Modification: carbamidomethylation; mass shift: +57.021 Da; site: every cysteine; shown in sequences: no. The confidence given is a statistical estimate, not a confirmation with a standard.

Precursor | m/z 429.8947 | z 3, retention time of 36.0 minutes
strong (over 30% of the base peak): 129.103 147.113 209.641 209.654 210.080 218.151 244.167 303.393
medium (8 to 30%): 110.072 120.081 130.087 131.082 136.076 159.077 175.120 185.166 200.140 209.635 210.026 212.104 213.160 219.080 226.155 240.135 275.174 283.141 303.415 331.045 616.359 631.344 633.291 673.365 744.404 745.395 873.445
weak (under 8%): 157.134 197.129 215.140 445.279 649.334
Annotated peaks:
| m/z | ion |
|---|---|
| 147.11 | y1 +K |
| 218.15 | y2 +A |
| 275.17 | y3 +G |
| 445.28 | y5 +GL |
| 673.37 | y9 |
| 744.40 | y10 +A |
| 873.45 | y11 +E |
| 159.08 | b2 +AS |
| 129.10 | y1-H2O |
| 130.09 | y1-NH3 |
| 200.14 | y2-H2O |
| 131.08 | a2 |
Interpretation: ASQKEAGGGGGLGAK
Estimated probability: 99%
Monoisotopic mass: 1286.6579 Da | Mass error: +3.4 ppm | Bond coverage: 8 of 14 | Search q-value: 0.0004 | Protein match: Ubiquinone biosynthesis protein COQ9, mitochondrial (Coq9, Q8MKN0) | Location: 76-90 | Precursor neutral mass: 1286.662 Da

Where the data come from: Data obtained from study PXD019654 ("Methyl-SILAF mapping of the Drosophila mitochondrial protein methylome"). The sample under study is from Drosophila melanogaster. The study maps mitochondrial protein methylation in Drosophila larvae using stable isotope labelling of amino acids in flies (methyl-SILAF) on holidic food. These runs appear to test whether folate species contribute methyl groups to proteins: larvae were fed heavy-labelled serine and total lysates were compared with a background run. The protein sample was treated with trypsin for digestion. The spectra were recorded with HCD fragmentation.